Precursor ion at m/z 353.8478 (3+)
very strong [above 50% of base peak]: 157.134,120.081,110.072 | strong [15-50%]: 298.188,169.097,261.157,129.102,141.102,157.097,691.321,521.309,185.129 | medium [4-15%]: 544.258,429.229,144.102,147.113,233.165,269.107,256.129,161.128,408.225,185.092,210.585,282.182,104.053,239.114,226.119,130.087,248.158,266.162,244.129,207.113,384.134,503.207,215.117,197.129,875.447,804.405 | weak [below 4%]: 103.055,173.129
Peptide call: unassigned
Precursor neutral mass: 1058.522 Da

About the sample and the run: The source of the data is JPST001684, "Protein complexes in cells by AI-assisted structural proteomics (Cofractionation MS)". Species of origin: Bacillus subtilis subsp. subtilis str. 168. Cleavage enzyme: trypsin. Instrument = Q Exactive.